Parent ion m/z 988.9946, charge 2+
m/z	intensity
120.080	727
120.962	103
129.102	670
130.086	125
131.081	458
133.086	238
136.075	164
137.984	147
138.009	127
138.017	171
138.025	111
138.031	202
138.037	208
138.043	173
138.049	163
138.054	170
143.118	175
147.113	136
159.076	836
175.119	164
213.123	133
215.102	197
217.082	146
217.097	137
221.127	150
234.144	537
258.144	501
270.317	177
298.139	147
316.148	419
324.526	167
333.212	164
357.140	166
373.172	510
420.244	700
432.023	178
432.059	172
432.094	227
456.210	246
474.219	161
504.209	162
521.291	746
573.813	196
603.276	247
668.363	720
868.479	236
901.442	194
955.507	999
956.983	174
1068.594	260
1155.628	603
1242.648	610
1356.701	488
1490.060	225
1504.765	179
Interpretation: SAVDTFNSSLSSLFTSVSK
Certainty: 0.99
Molecular formula: C86H137N21O32; From protein: Maintenance of Photosystem II under High light 2 C-terminal domain-containing protein (CFC21_099219, A0A9R1LYL0); Protein's organism: Triticum aestivum; Order not fixed by the main ion series: S1-A2, S12-L13
Fragment matches:
955.507,y9
159.076,b2
521.291,y5
120.080,imm F
668.363,y6
420.244,y4
129.102,y1-18
1242.648,y12
1155.628,y11
234.144,y2
373.172,b4
258.144,b3
1356.701,y13
131.081,a2
316.148,int VDT
1068.594,y10
603.276,b6-18
456.210,b5-18
868.479,y8
215.102,int VD
901.442,y17-17^2
333.212,y3
474.219,b5
298.139,int VDT-18
217.082,int DT
147.113,y1
130.086,y1-17

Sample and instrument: Species sampled: Triticum aestivum. Sample details: material: leaf. The digestion used trypsin. The data come from Orbitrap Fusion.